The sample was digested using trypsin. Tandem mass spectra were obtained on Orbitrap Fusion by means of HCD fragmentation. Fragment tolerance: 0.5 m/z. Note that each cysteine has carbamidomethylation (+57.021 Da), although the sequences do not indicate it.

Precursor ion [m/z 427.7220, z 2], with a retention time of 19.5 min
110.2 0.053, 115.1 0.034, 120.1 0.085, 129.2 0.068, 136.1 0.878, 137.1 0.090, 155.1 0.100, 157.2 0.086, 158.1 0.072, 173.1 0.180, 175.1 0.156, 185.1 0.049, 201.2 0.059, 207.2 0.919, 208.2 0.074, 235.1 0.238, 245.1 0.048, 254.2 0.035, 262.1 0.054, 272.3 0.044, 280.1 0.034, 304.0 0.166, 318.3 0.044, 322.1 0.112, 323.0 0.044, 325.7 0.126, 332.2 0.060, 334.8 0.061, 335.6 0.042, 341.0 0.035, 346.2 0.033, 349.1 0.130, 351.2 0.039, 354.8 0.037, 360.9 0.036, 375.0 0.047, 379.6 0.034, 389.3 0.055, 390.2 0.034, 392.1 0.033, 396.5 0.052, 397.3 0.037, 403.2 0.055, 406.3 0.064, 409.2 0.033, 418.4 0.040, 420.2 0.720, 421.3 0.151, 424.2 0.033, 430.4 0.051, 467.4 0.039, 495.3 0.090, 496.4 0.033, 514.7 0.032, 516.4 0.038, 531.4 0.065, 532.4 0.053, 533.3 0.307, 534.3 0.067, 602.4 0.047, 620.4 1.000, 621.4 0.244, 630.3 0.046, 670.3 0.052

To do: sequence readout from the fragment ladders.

For precursor m/z 427.7220 and charge 2+: neutral mass 853.429 Da.

Reading the y ions from the C-terminus, with water plus a proton (19.018) as the start:
y1 175.1: +156.1 = R
y2 262.1: +87.0 = S
y3 349.1: +87.0 = S
y4 420.2: +71.1 = A
y5 533.3: +113.1 = L/I
y6 620.4: +87.1 = S
Last y ion to MH+: 234.0 = a gap consistent with A + Y, or F + S, or H + P, or M(+15.99) + S

From a start of one proton (1.007), the b ions read from the N-terminal end:
b2 235.1: +234.1 = a gap consistent with A + Y, or F + S, or H + P, or M(+15.99) + S
b3 322.1: +87.0 = S

What the steps support is (234.1 Da)SLASSR; they leave the rest open. L is written for L/I.

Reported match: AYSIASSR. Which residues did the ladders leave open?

- AY: calculated 234.100, observed 234.1
Whole peptide: calculated 853.429 Da, measured 853.429.

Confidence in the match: near certain
What each peak is:
  136.1 imm(Y)
  157.2 y1-H2O
  175.1 y1
  207.2 a2
  235.1 b2
  245.1 y2-NH3
  262.1 y2
  304.0 b3-H2O
  322.1 b3
  332.2 y3-NH3
  349.1 y3
  403.2 y4-NH3
  420.2 y4
  421.3 y4 iso1
  533.3 y5
  534.3 y5 iso1
  620.4 y6
  621.4 y6 iso1